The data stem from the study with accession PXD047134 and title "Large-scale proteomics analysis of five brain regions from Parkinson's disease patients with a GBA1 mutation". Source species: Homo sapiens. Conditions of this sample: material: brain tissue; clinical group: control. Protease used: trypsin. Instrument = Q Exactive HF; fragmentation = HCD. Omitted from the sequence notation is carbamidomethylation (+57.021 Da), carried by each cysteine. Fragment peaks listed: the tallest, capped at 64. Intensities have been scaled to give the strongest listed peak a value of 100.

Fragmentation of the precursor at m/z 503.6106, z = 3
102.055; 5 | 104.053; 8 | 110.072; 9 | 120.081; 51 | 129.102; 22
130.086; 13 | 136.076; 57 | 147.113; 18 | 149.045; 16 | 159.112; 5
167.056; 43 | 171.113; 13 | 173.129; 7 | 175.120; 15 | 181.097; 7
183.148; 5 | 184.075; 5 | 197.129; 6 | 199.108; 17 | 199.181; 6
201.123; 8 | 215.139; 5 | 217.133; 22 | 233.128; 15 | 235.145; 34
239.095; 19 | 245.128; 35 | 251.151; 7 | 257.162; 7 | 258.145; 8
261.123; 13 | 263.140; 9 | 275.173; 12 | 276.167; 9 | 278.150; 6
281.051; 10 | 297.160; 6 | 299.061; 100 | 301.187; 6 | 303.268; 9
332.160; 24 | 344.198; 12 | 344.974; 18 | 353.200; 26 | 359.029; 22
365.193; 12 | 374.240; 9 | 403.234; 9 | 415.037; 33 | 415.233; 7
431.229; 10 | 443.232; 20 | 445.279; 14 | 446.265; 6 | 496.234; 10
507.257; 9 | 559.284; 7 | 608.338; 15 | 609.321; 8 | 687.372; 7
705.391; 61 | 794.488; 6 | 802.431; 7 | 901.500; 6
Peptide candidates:
- YVPTPFVPYAVQK (prob. 99%)
PTMs: none
Formula: C75H109N15O18
Explained intensity: 46%
Backbone bonds with an ion: 7 of 12
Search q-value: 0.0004
From protein: Glucose 1,6-bisphosphate synthase (PGM2L1, Q6PCE3)
Position in protein: 151-163
Species: Homo sapiens
Neutral mass: 1507.810 Da
Order not fixed by the main ion series: Y1-V2, P3-V7
Labelled peaks:
120.081	Imm-F
129.102	y(1)-H2O
130.086	y(1)-NH3
136.076	Imm-Y
147.113	y(1)
235.145	a(2)
245.128	b(2)-H2O
257.162	y(2)-H2O
258.145	y(2)-NH3
263.140	b(2)
275.173	y(2)
332.160	internal-PYA
344.198	internal-PFV
353.200	y(6)^2
374.240	y(3)
431.229	internal-VPYA
443.232	b(4)-H2O
445.279	y(4)
507.257	internal-FVPY
559.284	internal-PYAVQ
608.338	y(5)
705.391	y(6)
Likely co-fragmented peptide: LHNMIVDLDNVVK, charge 3, m/z 503.94; its peaks: b(2) 251.151, b(3) 365.193, b(4) 496.234, b(5) 609.321, y(7) 802.431, y(8) 901.500